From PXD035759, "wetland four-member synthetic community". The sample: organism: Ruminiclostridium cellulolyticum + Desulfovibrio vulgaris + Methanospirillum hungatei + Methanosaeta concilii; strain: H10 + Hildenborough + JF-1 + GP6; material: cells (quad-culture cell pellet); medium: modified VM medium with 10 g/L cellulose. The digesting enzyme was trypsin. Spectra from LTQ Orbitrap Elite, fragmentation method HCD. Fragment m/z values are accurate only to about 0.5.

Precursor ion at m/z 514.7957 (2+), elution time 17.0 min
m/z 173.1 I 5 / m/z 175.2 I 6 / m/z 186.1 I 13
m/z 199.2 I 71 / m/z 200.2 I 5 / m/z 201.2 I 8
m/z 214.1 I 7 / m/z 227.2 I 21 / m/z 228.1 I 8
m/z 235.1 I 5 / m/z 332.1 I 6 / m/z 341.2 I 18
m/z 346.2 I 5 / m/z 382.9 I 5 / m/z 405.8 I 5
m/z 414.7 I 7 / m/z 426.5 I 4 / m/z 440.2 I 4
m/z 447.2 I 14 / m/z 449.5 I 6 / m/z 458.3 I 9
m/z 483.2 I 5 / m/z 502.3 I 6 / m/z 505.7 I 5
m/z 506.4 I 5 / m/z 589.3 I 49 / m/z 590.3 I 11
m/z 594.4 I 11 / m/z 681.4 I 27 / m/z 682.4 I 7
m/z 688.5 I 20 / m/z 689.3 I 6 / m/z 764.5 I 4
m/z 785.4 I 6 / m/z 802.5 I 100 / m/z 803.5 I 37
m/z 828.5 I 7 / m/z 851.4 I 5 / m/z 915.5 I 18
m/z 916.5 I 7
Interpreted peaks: y(1) +R = 175.2, y(4) +NVN = 502.3, y(5) +S = 589.3, y(6) +V = 688.5, y(7) +N = 802.5, y(8) +I = 915.5, y(8)^2 = 458.3, b(2) +II = 227.2, b(3) +N = 341.2, b(4) +V = 440.2, y(7)-NH3 = 785.4, a(2) = 199.2, y(5) iso1 = 590.3, y(6) iso1 = 689.3, y(7) iso1 = 803.5, y(8) iso1 = 916.5
Interpretation: IINVSNVNR
How sure: high
Modifications: none
Species: Ruminiclostridium cellulolyticum
Observed mass: 1027.577 Da